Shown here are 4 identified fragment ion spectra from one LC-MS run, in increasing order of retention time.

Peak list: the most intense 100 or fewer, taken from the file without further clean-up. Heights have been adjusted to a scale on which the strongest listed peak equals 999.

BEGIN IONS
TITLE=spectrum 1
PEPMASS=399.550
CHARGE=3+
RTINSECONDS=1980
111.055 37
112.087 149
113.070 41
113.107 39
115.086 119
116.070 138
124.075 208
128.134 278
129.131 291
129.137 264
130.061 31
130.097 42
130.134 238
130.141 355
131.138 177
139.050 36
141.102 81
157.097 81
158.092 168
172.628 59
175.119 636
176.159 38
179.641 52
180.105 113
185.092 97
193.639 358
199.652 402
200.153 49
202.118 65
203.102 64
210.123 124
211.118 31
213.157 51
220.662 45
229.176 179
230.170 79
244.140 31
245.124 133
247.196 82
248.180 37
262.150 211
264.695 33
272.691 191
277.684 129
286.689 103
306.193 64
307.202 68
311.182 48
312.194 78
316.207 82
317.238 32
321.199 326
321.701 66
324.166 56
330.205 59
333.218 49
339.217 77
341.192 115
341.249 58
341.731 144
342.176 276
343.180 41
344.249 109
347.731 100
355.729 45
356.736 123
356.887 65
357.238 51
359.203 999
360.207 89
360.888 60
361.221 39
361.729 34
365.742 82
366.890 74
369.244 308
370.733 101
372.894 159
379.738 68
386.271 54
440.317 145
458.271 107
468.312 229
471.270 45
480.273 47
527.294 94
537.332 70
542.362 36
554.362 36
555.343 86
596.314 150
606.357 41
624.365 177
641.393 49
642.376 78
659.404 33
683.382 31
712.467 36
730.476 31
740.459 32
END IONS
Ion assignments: {"359.203": "y3", "175.119": "y1", "193.639": "b1++", "130.141": "reporter ion", "321.199": "b4-H3PO4++", "129.131": "reporter ion", "128.134": "reporter ion", "342.176": "y3-NH3", "129.137": "reporter ion", "130.134": "reporter ion", "468.312": "b2-NH3", "262.150": "y2", "131.138": "reporter ion", "158.092": "y1-NH3", "112.087": "immonium R-NH3", "245.124": "y2-NH3", "277.684": "b3-H2O++", "341.192": "y3-H2O", "180.105": "y3++", "458.271": "y4", "286.689": "b3++", "370.733": "b5-H3PO4++", "185.092": "internal-PS", "527.294": "y5-H3PO4", "360.207": "y3 isotope", "555.343": "b3-NH3", "157.097": "internal-PS-CO", "230.170": "whole tag", "366.890": "prec-H3PO4+++", "321.701": "b4-H3PO4++ isotope", "386.271": "b1", "641.393": "b4-H3PO4", "343.180": "y3-NH3 isotope", "554.362": "b3-H2O", "740.459": "b5-H3PO4", "244.140": "y2-H2O"}
Candidate sequences:
* [TMT6plex]-RVSS[Phospho]VPSR (0.90)
* [TMT6plex]-RVS[Phospho]SVPSR (0.10)
The fragments leave the site open.
Modifications: a TMT 6/10/11-plex tag on the N-terminus and phosphorylation on S4; Source protein: Plakophilin-4 (PKP4, Q99569)

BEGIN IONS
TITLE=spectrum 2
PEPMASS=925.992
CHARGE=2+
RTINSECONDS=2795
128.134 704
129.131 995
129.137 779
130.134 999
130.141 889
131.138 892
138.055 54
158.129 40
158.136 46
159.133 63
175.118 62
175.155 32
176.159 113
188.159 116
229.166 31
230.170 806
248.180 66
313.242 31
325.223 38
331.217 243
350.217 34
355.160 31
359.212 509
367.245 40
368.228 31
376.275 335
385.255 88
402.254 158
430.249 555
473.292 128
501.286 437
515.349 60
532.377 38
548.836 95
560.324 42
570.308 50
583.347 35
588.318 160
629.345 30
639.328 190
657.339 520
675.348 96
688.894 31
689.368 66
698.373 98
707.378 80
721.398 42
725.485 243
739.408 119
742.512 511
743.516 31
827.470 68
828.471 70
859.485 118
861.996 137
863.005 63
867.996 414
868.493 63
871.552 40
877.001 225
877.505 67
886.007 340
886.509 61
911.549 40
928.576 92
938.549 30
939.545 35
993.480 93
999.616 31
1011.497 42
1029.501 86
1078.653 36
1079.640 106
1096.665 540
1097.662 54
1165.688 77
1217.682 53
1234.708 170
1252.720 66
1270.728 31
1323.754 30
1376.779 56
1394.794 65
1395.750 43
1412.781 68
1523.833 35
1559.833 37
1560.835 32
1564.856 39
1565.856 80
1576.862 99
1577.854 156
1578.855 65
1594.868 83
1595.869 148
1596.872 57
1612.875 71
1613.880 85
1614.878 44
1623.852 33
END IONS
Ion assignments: {"130.134": "reporter ion", "129.131": "reporter ion", "131.138": "reporter ion", "130.141": "reporter ion", "230.170": "whole tag", "129.137": "reporter ion", "128.134": "reporter ion", "430.249": "b2", "1096.665": "y8", "657.339": "b5-H3PO4", "742.512": "y4", "359.212": "b1", "501.286": "b3", "376.275": "y1", "331.217": "a1", "725.485": "y4-NH3", "877.001": "prec-H3PO4++", "588.318": "b4", "402.254": "a2", "473.292": "a3", "1079.640": "y8-NH3", "548.836": "y8++", "928.576": "y6", "1165.688": "y9-H3PO4", "877.505": "prec-H3PO4++ isotope", "1252.720": "y10-H3PO4", "689.368": "b12-H3PO4++", "1394.794": "y12-H3PO4", "515.349": "y2-NH3", "1097.662": "y8 isotope", "570.308": "b4-H2O", "560.324": "a4", "1011.497": "b9-H3PO4", "871.552": "y5", "911.549": "y6-NH3", "367.245": "internal-PLR", "532.377": "y2", "1078.653": "y8-H2O", "583.347": "y9-H3PO4++", "355.160": "internal-PAGE", "999.616": "y7", "743.516": "y4 isotope", "1323.754": "y11-H3PO4"}
Candidate sequences:
* [TMT6plex]-EAASS[Phospho]PAGEPLRK[TMT6plex] (0.99)
Modifications: a TMT 6/10/11-plex tag on the N-terminus, phosphorylation on S5 and a TMT 6/10/11-plex tag on K13; Source protein: NAD-dependent protein deacetylase sirtuin-1 (SIRT1, Q96EB6)

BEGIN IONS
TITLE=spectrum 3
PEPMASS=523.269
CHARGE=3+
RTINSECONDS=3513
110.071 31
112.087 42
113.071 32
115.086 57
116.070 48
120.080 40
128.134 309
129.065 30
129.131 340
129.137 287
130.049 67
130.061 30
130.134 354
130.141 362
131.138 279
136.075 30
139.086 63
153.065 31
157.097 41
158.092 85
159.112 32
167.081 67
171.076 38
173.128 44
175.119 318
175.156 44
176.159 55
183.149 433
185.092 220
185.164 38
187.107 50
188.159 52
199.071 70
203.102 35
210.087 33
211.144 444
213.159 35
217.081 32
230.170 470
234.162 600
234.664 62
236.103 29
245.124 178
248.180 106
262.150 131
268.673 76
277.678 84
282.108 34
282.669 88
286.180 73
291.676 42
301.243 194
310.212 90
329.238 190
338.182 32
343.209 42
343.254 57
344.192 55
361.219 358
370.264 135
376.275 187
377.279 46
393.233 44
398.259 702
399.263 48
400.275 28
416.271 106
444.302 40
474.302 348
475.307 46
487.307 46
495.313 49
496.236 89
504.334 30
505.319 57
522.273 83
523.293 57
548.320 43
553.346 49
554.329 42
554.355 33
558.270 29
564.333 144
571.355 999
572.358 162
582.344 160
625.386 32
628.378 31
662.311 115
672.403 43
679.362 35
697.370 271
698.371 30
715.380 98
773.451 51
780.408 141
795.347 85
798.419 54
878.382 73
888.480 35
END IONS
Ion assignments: {"571.355": "y5", "398.259": "b2-H3PO4", "230.170": "whole tag", "211.144": "internal-PL", "183.149": "internal-PL-CO", "130.141": "reporter ion", "361.219": "y3", "130.134": "reporter ion", "474.302": "y4", "129.131": "reporter ion", "175.119": "y1", "128.134": "reporter ion", "129.137": "reporter ion", "131.138": "reporter ion", "697.370": "b5-H3PO4", "185.092": "internal-PS", "301.243": "a1", "329.238": "b1", "245.124": "y2-NH3", "572.358": "y5 isotope", "582.344": "b4-H3PO4", "262.150": "y2", "662.311": "b4-H2O", "310.212": "internal-PLV", "496.236": "b2", "158.092": "y1-NH3", "795.347": "b5", "286.180": "y5++", "878.382": "b6-H2O", "199.071": "internal-DT-H2O", "167.081": "internal-PS-H2O", "344.192": "y3-NH3", "798.419": "b6-H3PO4", "773.451": "y7", "187.107": "internal-VS", "553.346": "y5-H2O", "495.313": "b3-H3PO4", "399.263": "b2-H3PO4 isotope", "475.307": "y4 isotope", "672.403": "y6", "112.087": "immonium R-NH3", "554.329": "y5-NH3", "343.209": "y3-H2O", "157.097": "internal-PS-CO", "185.164": "internal-LV-CO", "213.159": "internal-LV", "888.480": "y8", "203.102": "internal-TT", "217.081": "internal-DT", "159.112": "internal-VS-CO", "698.371": "b5-H3PO4 isotope"}
Candidate sequences:
* [TMT6plex]-VS[Phospho]PSDTTPLVSR (0.98)
Modifications: a TMT 6/10/11-plex tag on the N-terminus and phosphorylation on S2; Source protein: Chromodomain-helicase-DNA-binding protein 8 (CHD8, Q9HCK8)

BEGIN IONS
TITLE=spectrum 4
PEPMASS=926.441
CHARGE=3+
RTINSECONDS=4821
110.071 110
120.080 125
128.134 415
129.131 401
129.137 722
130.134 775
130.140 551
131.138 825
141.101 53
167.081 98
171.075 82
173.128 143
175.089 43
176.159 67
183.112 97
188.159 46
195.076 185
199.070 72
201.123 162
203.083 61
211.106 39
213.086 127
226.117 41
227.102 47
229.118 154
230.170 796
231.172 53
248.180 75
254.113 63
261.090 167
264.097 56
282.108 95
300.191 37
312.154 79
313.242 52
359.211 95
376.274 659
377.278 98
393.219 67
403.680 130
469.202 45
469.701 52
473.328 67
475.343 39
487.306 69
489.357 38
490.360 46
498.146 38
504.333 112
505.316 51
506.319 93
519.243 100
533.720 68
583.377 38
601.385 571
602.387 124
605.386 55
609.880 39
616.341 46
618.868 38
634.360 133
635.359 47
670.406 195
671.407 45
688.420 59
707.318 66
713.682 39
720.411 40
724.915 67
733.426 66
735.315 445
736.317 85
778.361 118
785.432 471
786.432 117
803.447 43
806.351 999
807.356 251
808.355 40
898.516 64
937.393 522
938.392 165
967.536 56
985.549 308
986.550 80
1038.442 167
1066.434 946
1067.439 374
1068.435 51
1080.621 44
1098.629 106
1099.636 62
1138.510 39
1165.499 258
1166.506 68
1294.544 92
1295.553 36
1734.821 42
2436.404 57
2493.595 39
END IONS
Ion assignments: {"806.351": "b5", "1066.434": "b7", "131.138": "reporter ion", "230.170": "whole tag", "130.134": "reporter ion", "129.137": "reporter ion", "376.274": "y1", "601.385": "y3", "130.140": "reporter ion", "937.393": "b6", "785.432": "y5-H3PO4", "735.315": "b4", "128.134": "reporter ion", "129.131": "reporter ion", "1067.439": "b7 isotope", "985.549": "y7-H3PO4", "1165.499": "b8", "807.356": "b5 isotope", "670.406": "y4-H3PO4", "1038.442": "a7", "261.090": "internal-ME", "938.392": "b6 isotope", "201.123": "internal-IS", "229.118": "internal-EV", "173.128": "internal-IS-CO", "602.387": "y3 isotope", "778.361": "a5", "786.432": "y5-H3PO4 isotope", "504.333": "y2", "1098.629": "y8-H3PO4", "519.243": "b2", "377.278": "y1 isotope", "183.112": "internal-IS-H2O", "359.211": "b1", "1294.544": "b9", "736.317": "b4 isotope", "986.550": "y7-H3PO4 isotope", "487.306": "y2-NH3", "1166.506": "b8 isotope", "393.219": "y5-H3PO4++", "707.318": "a4", "898.516": "y6-H3PO4", "1099.636": "y8-H3PO4 isotope", "203.083": "internal-AM", "231.172": "whole tag isotope", "1068.435": "b7 2nd isotope", "671.407": "y4-H3PO4 isotope", "175.089": "internal-AM-CO", "226.117": "internal-PQ", "808.355": "b5 2nd isotope", "211.106": "internal-EV-H2O", "583.377": "y3-H2O", "300.191": "internal-SVI", "1295.553": "b9 isotope"}
Candidate sequences:
* [TMT6plex]-EC[Carbamidomethyl]SEAMEVETSVISIDS[Phospho]PQK[TMT6plex] (0.95)
Modifications: a TMT 6/10/11-plex tag on the N-terminus, carbamidomethylation on C2, phosphorylation on S17 and a TMT 6/10/11-plex tag on K20; Source protein: TP53-binding protein 1 (TP53BP1, Q12888)

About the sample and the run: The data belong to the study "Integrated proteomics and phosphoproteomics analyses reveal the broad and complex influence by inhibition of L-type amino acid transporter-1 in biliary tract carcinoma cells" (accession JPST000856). Sample organism: Homo sapiens. Conditions of this sample: strain: KKU-100; material: biliary tract cancer cells; extract: IMAC phosphopeptide enrichment. The digesting enzyme was trypsin. Instrument of acquisition: Q Exactive.